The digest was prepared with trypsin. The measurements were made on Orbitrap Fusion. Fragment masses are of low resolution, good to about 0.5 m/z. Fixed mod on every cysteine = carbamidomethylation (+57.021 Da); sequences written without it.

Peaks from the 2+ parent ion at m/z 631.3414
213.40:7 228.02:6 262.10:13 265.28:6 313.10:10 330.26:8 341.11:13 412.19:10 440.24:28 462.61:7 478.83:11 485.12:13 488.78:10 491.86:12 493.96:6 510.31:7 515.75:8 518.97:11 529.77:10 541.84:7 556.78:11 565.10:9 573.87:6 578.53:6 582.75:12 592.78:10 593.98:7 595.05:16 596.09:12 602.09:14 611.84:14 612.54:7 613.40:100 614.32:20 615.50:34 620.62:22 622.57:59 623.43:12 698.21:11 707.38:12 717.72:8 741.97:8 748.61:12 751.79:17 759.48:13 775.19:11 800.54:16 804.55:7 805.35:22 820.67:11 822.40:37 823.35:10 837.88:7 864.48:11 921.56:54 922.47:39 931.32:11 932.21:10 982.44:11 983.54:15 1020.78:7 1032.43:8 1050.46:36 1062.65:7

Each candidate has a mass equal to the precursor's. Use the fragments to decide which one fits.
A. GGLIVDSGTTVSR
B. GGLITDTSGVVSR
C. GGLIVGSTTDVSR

Option A: GGLIVDSGTTVSR. Matched b and y ion counts: 12 for A, 6 for B and 8 for C.

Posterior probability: 99%
Matched peaks: y2+ +SR at 262.10, y7+ at 707.38, y8+ +D at 822.40, y9+ +V at 921.56, b3+ +GGL at 228.02, b4+ +I at 341.11, b5+ +V at 440.24, b9+ at 800.54, y8-H2O+ at 804.55, y8-NH3+ at 805.35, b11-H2O+ at 982.44, a4+ at 313.10, a5+ or y8++ at 412.19, p-H2O++ at 622.57, y8+ isotope at 823.35, y9+ isotope at 922.47